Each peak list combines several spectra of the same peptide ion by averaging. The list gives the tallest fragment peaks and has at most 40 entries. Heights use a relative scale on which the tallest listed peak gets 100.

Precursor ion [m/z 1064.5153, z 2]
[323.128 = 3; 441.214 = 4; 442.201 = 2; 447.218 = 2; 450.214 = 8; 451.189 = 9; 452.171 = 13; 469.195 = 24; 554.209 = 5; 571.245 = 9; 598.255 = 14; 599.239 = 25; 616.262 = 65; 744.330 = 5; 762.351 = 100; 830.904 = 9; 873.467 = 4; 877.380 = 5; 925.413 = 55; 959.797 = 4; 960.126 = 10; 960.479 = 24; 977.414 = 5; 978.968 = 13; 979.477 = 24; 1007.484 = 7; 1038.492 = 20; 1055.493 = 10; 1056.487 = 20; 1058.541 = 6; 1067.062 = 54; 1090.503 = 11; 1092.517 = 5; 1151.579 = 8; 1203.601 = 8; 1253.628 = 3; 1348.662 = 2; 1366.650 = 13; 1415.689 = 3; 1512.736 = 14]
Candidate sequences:
1. NGPAEFPYTLLYPNTSDTK	0.99
PTMs: none
Matched intensity: 72%
Annotated peaks: 323.13 b4-NH3, 450.21 y4, 451.19 b5-H2O, 452.17 b5-NH3, 469.20 b5, 598.26 b6-H2O, 599.24 b6-NH3, 616.26 b6, 762.35 y7, 925.41 y8, 977.41 b9, 978.97 y17++, 979.48 y17++ isotope, 1007.48 y18++, 1038.49 y9, 1055.49 precursor-H2O++, 1090.50 b10, 1151.58 y10, 1203.60 b11, 1366.65 b12, 1415.69 y12, 1512.74 y13

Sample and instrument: This one is from Zea mays. Precursors were fragmented using CID.